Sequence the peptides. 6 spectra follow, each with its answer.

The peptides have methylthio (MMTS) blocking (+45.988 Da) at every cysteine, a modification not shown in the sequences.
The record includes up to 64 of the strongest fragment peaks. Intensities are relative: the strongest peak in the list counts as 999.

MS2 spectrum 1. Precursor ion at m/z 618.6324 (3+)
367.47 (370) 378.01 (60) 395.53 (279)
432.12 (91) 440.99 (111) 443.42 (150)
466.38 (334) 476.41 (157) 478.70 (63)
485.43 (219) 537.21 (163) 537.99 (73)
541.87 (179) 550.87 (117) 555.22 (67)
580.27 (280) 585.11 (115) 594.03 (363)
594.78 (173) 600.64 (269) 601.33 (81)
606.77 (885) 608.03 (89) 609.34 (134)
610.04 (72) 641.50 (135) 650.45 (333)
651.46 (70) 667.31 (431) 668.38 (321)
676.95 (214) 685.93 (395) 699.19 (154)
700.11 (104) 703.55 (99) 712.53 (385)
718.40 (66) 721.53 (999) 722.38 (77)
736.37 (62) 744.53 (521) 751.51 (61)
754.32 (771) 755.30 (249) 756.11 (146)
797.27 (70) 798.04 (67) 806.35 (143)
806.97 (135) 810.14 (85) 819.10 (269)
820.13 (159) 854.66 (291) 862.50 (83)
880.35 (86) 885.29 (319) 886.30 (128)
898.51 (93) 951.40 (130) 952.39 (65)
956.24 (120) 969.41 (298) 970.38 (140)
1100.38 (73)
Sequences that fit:
1. EIGLAALTEAMSSNVCAK, confident, 99%
Assignments:
378.01 y7 2+
440.99 b9-H2O 2+
443.42 y8 2+
466.38 y4
476.41 b10-H2O 2+
478.70 y9 2+
485.43 b10 2+
541.87 b11-H2O 2+
550.87 b11 2+
555.22 b6
580.27 y5
594.03 y11 2+
650.45 y12 2+
667.31 y6
685.93 y13 2+
721.53 y14 2+
736.37 y7-H2O
744.53 b15 2+
751.51 b8-H2O
754.32 y7
755.30 y7 isotope
806.35 y16 2+
819.10 b16 2+
854.66 b17 2+ or y17-NH3 2+
885.29 y8
886.30 y8 isotope
898.51 b9
956.24 y9
969.41 b10
970.38 b10 isotope
1100.38 b11

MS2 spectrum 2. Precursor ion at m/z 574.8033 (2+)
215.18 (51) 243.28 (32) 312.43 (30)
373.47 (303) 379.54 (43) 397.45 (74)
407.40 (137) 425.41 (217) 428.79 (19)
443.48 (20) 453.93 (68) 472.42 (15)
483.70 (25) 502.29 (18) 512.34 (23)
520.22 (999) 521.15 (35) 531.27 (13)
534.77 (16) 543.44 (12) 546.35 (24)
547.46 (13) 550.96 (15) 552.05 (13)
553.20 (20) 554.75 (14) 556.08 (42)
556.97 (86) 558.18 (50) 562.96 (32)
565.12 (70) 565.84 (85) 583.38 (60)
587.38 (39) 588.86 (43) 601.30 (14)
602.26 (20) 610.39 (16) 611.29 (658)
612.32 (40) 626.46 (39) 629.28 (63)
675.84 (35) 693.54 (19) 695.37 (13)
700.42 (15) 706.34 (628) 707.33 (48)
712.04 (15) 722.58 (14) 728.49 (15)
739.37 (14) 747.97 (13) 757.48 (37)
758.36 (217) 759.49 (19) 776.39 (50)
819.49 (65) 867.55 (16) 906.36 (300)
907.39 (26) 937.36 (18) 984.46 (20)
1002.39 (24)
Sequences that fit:
1. EISLWFPEK, confident, 99%
Assignments:
215.18 a2
520.22 y4
521.15 y4 isotope
565.84 prec-H2O 2+
611.29 b5-H2O
612.32 b5-H2O isotope
629.28 b5
706.34 y5
707.33 y5 isotope
758.36 b6-H2O
759.49 b6-H2O isotope
776.39 b6
819.49 y6
906.36 y7
907.39 y7 isotope
984.46 b8-H2O
1002.39 b8

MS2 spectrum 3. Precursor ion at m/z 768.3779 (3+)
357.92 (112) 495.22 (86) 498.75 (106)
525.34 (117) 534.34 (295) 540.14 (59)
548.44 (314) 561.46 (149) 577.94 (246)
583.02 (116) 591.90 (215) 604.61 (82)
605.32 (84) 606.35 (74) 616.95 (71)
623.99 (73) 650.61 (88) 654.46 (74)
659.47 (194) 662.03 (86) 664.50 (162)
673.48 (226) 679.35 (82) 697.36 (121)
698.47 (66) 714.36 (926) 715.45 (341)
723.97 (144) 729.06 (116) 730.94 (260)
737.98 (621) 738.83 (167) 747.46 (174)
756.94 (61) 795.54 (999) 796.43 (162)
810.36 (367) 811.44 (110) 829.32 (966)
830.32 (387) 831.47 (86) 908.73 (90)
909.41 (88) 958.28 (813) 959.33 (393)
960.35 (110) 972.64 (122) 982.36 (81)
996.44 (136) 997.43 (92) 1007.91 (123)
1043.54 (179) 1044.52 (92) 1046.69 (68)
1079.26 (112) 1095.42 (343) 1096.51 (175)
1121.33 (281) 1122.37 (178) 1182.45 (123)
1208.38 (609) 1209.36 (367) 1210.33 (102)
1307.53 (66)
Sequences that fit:
1. LPGKEDGIWVSYEDPEQAAAK, confident, 99%
Assignments:
498.75 b9 2+
548.44 b10 2+
561.46 y10 2+
591.90 b11 2+
604.61 y11 2+
654.46 y12 2+
673.48 b12 2+ or y18-H2O 3+
714.36 y7
715.45 y7 isotope
737.98 b13 2+
747.46 y13 2+
795.54 b14 2+
810.36 b8
811.44 b8 isotope
829.32 y8
830.32 y8 isotope
958.28 y9
959.33 y9 isotope
972.64 b17 2+
996.44 b9
997.43 b9 isotope
1007.91 b18 2+
1043.54 b19 2+
1046.69 y19 2+
1095.42 b10 or y20 2+
1121.33 y10
1122.37 y10 isotope
1182.45 b11
1208.38 y11
1209.36 y11 isotope
1307.53 y12

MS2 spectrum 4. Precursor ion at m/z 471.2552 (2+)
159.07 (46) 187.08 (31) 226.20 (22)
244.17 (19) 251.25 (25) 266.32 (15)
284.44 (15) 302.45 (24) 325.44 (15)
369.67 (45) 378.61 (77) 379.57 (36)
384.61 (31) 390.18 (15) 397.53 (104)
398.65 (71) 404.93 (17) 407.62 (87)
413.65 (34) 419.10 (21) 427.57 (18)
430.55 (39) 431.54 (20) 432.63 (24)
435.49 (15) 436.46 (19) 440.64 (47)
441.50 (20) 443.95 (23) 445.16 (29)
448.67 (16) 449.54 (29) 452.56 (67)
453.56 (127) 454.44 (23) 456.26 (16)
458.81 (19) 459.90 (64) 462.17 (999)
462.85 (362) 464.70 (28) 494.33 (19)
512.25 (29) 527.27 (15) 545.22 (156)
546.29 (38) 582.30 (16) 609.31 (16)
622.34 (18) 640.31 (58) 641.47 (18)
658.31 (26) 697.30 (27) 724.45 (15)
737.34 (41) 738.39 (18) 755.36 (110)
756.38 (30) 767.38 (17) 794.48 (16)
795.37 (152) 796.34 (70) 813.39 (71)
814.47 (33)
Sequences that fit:
1. SVDKDIHK, confident, 99%
Assignments:
159.07 a2
187.08 b2
462.17 prec-H2O 2+
512.25 y4
545.22 b5
546.29 b5 isotope
658.31 b6
737.34 y6-H2O
755.36 y6
756.38 y6 isotope
795.37 b7
796.34 b7 isotope

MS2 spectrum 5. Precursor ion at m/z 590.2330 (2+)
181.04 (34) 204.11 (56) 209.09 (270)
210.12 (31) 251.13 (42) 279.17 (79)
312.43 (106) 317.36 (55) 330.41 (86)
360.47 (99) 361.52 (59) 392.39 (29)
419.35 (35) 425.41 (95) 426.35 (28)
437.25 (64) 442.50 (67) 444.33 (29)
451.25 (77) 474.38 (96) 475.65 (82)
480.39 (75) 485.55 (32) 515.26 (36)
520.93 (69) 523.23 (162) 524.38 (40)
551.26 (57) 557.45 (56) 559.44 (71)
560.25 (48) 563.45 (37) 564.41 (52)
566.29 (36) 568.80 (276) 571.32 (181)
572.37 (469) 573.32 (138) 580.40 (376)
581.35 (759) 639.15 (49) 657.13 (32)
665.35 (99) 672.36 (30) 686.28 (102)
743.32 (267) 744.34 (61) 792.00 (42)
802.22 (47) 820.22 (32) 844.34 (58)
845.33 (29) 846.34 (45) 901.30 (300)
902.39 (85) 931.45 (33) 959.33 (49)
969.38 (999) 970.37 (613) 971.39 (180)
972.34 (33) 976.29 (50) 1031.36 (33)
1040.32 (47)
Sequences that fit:
1. CEGTGYYGQR, confident, 99%
Assignments:
251.13 a2
279.17 b2
360.47 y3
437.25 b4
451.25 y8 2+
523.23 y4
524.38 y4 isotope
581.35 prec-H2O 2+
639.15 b6-H2O
657.13 b6
686.28 y5
743.32 y6
744.34 y6 isotope
802.22 b7-H2O
820.22 b7
844.34 y7
845.33 y7 isotope
901.30 y8
902.39 y8 isotope

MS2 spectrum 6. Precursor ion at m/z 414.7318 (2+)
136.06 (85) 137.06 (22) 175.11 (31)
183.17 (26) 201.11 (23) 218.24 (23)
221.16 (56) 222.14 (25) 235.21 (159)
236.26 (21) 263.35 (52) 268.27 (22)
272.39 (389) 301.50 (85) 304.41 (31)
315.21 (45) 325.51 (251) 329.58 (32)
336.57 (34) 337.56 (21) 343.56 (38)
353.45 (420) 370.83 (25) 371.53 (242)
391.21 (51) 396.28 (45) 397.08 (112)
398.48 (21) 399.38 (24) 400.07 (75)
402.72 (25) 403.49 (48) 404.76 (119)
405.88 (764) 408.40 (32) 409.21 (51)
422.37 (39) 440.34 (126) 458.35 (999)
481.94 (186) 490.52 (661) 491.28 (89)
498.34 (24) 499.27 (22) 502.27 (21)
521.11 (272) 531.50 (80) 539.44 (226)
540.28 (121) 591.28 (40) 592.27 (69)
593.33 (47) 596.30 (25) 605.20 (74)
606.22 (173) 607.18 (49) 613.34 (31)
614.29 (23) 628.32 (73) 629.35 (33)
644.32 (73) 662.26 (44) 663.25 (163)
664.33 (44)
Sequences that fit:
1. EAGISVPR, fairly confident, 95%
Assignments:
183.17 b2-H2O
201.11 b2
272.39 y2
353.45 y3-H2O or b4-H2O
371.53 y3 or b4
405.88 prec-H2O 2+
440.34 b5-H2O or y4-H2O
458.35 y4 or b5
539.44 b6-H2O

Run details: Species sampled: Bemisia tabaci. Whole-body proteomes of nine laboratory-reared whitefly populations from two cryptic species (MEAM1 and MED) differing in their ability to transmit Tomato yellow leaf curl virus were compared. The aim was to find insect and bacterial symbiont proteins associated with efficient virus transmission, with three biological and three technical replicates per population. The protease here was trypsin. Instrument: LTQ Orbitrap Velos. Fragment tolerance: 0.5 m/z.